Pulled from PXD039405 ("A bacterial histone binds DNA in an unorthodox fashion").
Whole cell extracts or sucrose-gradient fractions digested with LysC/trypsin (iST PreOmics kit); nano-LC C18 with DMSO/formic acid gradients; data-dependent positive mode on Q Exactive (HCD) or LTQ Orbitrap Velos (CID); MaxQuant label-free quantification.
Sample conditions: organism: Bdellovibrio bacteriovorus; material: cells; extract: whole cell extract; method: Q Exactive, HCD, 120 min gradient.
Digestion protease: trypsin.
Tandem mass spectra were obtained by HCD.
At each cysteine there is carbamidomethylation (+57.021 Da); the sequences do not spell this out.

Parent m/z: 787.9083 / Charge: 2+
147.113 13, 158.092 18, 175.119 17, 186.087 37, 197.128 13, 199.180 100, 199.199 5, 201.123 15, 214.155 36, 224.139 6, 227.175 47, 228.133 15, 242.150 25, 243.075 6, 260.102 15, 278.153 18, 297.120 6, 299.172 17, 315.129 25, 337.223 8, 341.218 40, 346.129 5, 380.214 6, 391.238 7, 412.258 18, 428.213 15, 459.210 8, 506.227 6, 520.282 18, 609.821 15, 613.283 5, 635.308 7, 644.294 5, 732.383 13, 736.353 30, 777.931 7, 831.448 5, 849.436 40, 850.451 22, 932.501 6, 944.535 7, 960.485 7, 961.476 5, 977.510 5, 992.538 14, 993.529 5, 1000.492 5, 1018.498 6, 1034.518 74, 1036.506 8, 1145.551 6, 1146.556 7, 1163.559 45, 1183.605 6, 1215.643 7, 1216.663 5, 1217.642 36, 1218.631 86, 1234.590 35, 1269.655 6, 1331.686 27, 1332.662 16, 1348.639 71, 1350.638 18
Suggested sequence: IINAEGQLTDELMK (99%)
PTMs: none
Theoretical neutral mass: 1573.8022 Da
Precursor mass error: -0.1 ppm
Share of listed intensity explained: 63%
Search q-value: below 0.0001
Species: Bdellovibrio bacteriovorus
Fragment ions: 147.113 (y1) | 278.153 (y2) | 391.238 (y3) | 520.282 (y4) | 635.308 (y5) | 736.353 (y6) | 849.436 (y7) | 1034.518 (y9) | 1163.559 (y10) | 1234.590 (y11) | 1348.639 (y12) | 227.175 (b2) | 341.218 (b3) | 412.258 (b4) | 1145.551 (y10-H2O) | 199.180 (a2) | 158.092 (NA-CO internal) | 186.087 (NA internal) | 214.155 (QL-CO internal) | 228.133 (IN internal) | 242.150 (QL internal) | 297.120 (NAE-H2O internal) | 299.172 (INA internal) | 315.129 (NAE internal) | 428.213 (INAE internal) | 459.210 (LTDE internal) | 1146.556 (y10-H2O M+1)